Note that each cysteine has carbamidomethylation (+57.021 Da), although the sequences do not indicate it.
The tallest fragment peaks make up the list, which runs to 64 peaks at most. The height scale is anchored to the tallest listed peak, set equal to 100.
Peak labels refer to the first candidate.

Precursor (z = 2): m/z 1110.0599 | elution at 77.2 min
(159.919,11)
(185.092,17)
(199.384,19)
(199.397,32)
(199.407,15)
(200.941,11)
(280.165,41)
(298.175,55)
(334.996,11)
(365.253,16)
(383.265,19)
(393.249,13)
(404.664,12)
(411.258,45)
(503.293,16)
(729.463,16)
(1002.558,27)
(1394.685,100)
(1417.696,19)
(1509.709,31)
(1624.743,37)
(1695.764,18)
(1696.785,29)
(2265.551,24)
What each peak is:
y4: 503.293
y6 +LI: 729.463
y9 +SAD: 1002.558
y13: 1394.685
y14 +N(deam): 1509.709
y15 +D: 1624.743
y16 +A: 1695.764
b3 +LPS: 298.175
b4 +I: 411.258
b3-H2O: 280.165
b4-H2O: 393.249
a4: 383.265
int PS: 185.092
Candidates:
1. LPSIIADN(deam)GGYDSADLISQLR 0.90
Mass error: -2.9 ppm; Matched intensity: 69%; Cleavages seen: 9 of 20; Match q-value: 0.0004; Source protein: T-complex protein 1 subunit beta (G4VQK1); Organism: Schistosoma mansoni; Precursor neutral mass: 2218.105 Da

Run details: The analysed material came from Schistosoma mansoni. Recorded for this sample: material: esophageal fragment of adult worm; time: adult, 45 days after mouse infection. The sample was digested using trypsin. Spectra were acquired on Q Exactive HF.